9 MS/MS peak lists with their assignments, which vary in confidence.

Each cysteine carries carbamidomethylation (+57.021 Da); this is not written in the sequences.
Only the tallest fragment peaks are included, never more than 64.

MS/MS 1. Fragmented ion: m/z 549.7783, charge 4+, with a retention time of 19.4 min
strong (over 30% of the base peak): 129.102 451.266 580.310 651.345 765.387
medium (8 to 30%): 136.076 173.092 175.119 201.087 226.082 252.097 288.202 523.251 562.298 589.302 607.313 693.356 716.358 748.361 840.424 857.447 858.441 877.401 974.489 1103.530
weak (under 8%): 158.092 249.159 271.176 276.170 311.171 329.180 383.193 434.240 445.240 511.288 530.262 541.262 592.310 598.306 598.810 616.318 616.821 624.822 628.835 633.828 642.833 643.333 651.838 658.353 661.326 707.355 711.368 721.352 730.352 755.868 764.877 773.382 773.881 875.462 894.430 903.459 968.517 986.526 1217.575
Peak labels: {"Imm-Y": 136.076, "y1-NH3": 158.092, "a2": 173.092, "y1": 175.119, "b2": 201.087, "y2-NH3": 271.176, "int. FK": 276.170, "y2": 288.202, "b3-H2O": 311.171, "b3": 329.180, "int. PN[+0.9840]GI": 383.193, "y3-NH3": 434.240, "y3": 451.266, "b5-H2O": 523.251, "int. PN[+0.9840]GIF": 530.262, "b5": 541.262, "y4-H2O": 562.298, "y4": 580.310, "b12-H2O++": 607.313, "b12++": 616.318, "b12++ isotope": 616.821, "b13-H2O++": 642.833, "b13-H2O++ isotope": 643.333, "y5": 651.345, "b13++": 651.838, "int. PN[+0.9840]GIFK": 658.353, "y12-NH3++": 661.326, "b7-H2O": 693.356, "b14-H2O++": 707.355, "b7": 711.368, "b14++": 716.358, "y6-NH3": 748.361, "y6": 765.387, "b15++": 773.382, "b15++ isotope": 773.881, "b8-H2O": 840.424, "b8": 858.441, "y7-NH3": 877.401, "y7": 894.430, "b9-H2O": 968.517, "b9": 986.526}
Likeliest peptide: EAKPN[+0.9840]GIFKGSTAENAEYLR (0.98)
Cleavages seen: 14 of 19
Protein's organism: Homo sapiens

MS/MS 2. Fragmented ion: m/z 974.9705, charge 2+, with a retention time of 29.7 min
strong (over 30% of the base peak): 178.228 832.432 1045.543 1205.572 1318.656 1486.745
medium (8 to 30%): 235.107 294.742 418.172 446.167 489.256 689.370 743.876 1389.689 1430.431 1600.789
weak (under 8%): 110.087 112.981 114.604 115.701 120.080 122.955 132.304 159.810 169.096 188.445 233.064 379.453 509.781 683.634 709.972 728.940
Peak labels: {"Imm-F": 120.080, "int. PA": 169.096, "b2": 235.107, "b4-NH3": 446.167, "y3": 489.256, "y5": 689.370, "y12++": 743.876, "y6": 832.432, "y8": 1045.543, "y9": 1205.572, "y10": 1318.656, "y11": 1389.689, "y12": 1486.745, "y13": 1600.789}
Likeliest peptide: FSNNPALCNVE[+14.0157]SIQWR (0.90)
Cleavages seen: 10 of 15
Protein's organism: Homo sapiens

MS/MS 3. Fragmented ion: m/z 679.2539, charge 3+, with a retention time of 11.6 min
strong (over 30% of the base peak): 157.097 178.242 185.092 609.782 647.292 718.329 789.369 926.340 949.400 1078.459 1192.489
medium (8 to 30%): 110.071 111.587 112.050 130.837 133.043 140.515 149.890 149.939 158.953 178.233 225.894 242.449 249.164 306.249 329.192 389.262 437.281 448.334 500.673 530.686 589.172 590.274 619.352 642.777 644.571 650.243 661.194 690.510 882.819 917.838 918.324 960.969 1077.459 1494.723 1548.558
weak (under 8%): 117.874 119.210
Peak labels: {"Imm-H": 110.071, "Imm-C(cam)": 133.043, "a2": 157.097, "b2": 185.092, "y3": 329.192, "y5": 590.274, "y6": 647.292, "y17+++": 650.243, "y7": 718.329, "y8": 789.369, "y15++": 882.819, "y16-NH3++": 917.838, "y16++": 926.340, "y9": 949.400, "y10": 1077.459, "y10 isotope": 1078.459, "y11": 1192.489}
Likeliest peptide: SPSDCCHN[+0.9840]QCAAGCTGPR (0.80); else SPSDCCHNQ[+0.9840]CAAGCTGPR (0.15)
Protein's organism: Homo sapiens

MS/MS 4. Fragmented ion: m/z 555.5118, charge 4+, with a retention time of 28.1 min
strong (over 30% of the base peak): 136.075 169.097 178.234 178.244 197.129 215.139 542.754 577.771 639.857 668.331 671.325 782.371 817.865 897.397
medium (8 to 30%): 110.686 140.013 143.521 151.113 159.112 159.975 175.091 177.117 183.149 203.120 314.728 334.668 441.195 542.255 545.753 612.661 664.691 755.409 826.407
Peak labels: {"Imm-Y": 136.075, "a2": 215.139, "y5++": 334.668, "y9++": 542.255, "y9++ isotope": 542.754, "y10++": 577.771, "y5": 668.331, "b6": 671.325, "y6": 782.371, "y7": 897.397}
Likeliest peptide: EILDEAYVMASVDNPHVCR at M+1 (0.90)
Cleavages seen: 6 of 18
Protein's organism: Homo sapiens

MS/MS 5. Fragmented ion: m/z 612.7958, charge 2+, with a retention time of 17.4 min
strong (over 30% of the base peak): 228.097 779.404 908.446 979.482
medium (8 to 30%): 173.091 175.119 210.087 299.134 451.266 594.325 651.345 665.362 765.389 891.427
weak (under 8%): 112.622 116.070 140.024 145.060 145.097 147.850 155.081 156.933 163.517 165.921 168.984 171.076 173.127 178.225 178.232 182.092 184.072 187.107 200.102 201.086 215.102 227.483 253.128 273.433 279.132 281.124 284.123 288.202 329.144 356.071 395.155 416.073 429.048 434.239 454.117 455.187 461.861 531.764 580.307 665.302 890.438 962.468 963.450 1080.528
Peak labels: {"b2": 145.060, "int. TA-CO": 145.097, "int. TA-H2O": 155.081, "int. TA": 173.091, "y1": 175.119, "int. AE[+14.0157]-CO": 187.107, "int. AE": 201.086, "int. AE[+14.0157]": 215.102, "b3-H2O": 228.097, "y2": 288.202, "b4-H2O": 299.134, "int. NAE[+14.0157]": 329.144, "y3-NH3": 434.239, "y3": 451.266, "y9-H2O++": 531.764, "y4": 594.325, "y5": 665.362, "y6": 779.404, "y7-H2O": 890.438, "y7-NH3": 891.427, "y7": 908.446, "y8": 979.482, "y9": 1080.528}
Likeliest peptide: GSTAENAE[+14.0157]YLR (0.60); else GSTAE[+14.0157]NAEYLR (0.25)
Protein's organism: Homo sapiens

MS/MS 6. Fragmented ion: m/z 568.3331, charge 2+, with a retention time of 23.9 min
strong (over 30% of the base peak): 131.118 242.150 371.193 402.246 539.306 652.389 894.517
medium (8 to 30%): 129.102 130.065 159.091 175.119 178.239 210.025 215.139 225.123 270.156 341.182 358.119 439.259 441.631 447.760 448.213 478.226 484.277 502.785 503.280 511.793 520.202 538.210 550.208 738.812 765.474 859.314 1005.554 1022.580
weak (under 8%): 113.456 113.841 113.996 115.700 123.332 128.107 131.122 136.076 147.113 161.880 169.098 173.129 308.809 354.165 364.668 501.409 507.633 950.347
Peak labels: {"y1": 175.119, "b2-NH3": 225.123, "b2": 242.150, "y5++": 270.156, "b3-NH3": 354.165, "b3": 371.193, "y4": 402.246, "y8++": 447.760, "b4": 484.277, "y9-H2O++": 502.785, "y9-NH3++": 503.280, "y9++": 511.793, "y5": 539.306, "y6": 652.389, "y7": 765.474, "y8": 894.517, "y9-NH3": 1005.554, "y9": 1022.580}
Likeliest peptide: LQEILHGAVR (0.99)
Cleavages seen: 7 of 9
Protein's organism: Homo sapiens

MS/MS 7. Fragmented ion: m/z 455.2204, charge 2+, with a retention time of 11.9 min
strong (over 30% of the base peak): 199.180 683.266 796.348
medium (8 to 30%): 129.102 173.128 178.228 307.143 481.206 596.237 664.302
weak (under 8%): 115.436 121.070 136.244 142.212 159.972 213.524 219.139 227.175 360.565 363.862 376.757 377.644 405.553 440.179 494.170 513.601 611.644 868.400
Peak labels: {"y1-H2O": 129.102, "a2": 199.180, "b2": 227.175, "y2": 307.143, "y4": 481.206, "y5": 596.237, "y6": 683.266, "y7": 796.348}
Likeliest peptide: ILSDSSCK (0.99)
Cleavages seen: 5 of 7
Protein's organism: Bos taurus

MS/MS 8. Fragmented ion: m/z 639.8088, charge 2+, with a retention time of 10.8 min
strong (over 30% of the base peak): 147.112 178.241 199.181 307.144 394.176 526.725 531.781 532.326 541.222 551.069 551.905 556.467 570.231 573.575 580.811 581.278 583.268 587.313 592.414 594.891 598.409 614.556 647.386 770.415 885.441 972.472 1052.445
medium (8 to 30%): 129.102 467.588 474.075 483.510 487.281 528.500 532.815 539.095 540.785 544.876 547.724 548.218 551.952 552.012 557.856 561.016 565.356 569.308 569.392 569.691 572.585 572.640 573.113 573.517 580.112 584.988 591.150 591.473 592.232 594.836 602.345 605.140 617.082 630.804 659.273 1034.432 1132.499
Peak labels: {"y1-H2O": 129.102, "y1": 147.112, "a2": 199.181, "y2": 307.144, "y3": 394.176, "y9++": 526.725, "y10++": 583.268, "precursor-H2O++": 630.804, "b7": 770.415, "b8": 885.441, "b9": 972.472, "y9-H2O": 1034.432, "y9": 1052.445, "b10": 1132.499}
Likeliest peptide: IISNRGEN[+0.9840]SCK (0.98)
Cleavages seen: 6 of 10
Protein's organism: Homo sapiens

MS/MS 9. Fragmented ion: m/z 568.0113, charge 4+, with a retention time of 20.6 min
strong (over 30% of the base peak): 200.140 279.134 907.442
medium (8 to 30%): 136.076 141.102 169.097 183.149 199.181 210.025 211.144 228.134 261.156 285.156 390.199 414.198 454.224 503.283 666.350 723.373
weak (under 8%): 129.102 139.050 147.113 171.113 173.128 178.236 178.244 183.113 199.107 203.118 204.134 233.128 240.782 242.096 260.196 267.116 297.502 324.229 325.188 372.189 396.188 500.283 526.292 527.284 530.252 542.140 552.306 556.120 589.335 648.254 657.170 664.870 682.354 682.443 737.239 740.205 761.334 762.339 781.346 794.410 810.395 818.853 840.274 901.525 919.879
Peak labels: {"y1-H2O": 129.102, "Imm-Y": 136.076, "y1": 147.113, "y2": 204.134, "y3": 261.156, "y4-H2O": 372.189, "y4": 390.199, "y5": 503.283, "y6": 666.350, "y7": 723.373, "y8": 794.410}
Likeliest peptide: SAYPGQITSNM[+15.9949]FCAGYLEGGK at M+2 (0.50); else SAYP[+15.9949]GQITSNMFCAGYLEGGK at M+2 (0.40)
Protein's organism: Bos taurus

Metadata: Species of origin: Homo sapiens. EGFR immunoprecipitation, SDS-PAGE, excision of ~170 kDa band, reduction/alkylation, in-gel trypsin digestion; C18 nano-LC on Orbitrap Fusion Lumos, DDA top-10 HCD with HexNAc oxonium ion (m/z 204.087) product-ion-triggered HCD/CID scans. enzyme=trypsin. The data were collected using HCD fragmentation.